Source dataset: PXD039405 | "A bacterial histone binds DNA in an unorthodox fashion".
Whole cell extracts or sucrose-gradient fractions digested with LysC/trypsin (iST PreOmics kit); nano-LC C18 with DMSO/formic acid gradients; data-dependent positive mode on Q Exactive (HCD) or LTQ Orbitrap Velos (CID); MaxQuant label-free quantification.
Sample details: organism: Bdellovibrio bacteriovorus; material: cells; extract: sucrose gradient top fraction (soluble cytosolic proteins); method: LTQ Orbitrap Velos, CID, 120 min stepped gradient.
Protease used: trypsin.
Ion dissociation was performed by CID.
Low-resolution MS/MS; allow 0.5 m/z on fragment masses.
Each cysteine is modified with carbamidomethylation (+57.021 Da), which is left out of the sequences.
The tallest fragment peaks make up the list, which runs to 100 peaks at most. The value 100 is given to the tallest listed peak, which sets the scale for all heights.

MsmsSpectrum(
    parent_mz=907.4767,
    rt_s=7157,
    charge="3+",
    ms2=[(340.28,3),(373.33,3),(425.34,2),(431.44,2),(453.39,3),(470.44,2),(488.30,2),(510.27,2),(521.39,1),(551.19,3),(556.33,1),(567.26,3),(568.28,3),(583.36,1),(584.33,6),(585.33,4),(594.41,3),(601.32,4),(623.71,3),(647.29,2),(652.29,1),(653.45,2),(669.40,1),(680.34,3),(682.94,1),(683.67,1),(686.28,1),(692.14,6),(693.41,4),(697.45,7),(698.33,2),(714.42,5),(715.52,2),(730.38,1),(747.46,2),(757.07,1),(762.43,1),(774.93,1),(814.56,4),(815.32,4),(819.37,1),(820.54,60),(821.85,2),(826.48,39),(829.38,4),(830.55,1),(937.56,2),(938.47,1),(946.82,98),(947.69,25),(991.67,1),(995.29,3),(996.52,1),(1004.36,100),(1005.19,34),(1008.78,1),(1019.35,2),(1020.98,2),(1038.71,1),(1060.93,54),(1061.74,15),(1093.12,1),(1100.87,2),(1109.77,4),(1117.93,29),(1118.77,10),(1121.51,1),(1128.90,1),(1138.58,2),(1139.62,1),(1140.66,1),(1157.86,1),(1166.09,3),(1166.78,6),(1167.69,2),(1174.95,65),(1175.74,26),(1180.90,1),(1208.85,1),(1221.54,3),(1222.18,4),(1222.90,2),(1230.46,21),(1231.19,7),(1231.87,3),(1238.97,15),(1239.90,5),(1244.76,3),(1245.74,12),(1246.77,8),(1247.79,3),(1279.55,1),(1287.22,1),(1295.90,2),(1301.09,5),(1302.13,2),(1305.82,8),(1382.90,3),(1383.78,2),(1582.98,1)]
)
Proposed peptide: MIQNNLDPVIAEHPENLVVYGGIGK
Certainty: almost certain, 99%
Lower-ranked matches: none close
PTMs: none; Molecular formula: C121H194N32O37S; Calculated mass: 2719.4003 Da; Backbone bonds with an ion: 12 of 24; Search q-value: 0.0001; From protein: Urocanate hydratase (hutU, Q6MJM2); Position in protein: 30-54; Protein's organism: Bdellovibrio bacteriovorus; Measured neutral mass: 2719.408 Da; Order not fixed by the main ion series: M1-I2, P8-I10, A11-E12, P14-N16, L17-V18, Y20-K25
Assignments: b3 at 373.33, y9²⁺ at 453.39, b5-NH3 at 584.33, y6 at 594.41, b5 at 601.32, y13²⁺ at 692.14, y7 at 693.41, b6 at 714.42, b6 M+1 at 715.52, y14-H2O²⁺ at 747.46, y23³⁺ at 826.48, b7 at 829.38, b7 M+1 at 830.55, y18²⁺ at 946.82, y19²⁺ at 1004.36, y20²⁺ at 1060.93, y21²⁺ at 1117.93, b10 at 1138.58, b10 M+1 at 1139.62, y22²⁺ at 1174.95, y23-NH3²⁺ at 1230.46, y23²⁺ at 1238.97, y12 at 1245.74, y12 M+1 at 1246.77, y13 at 1382.90, y13 M+1 at 1383.78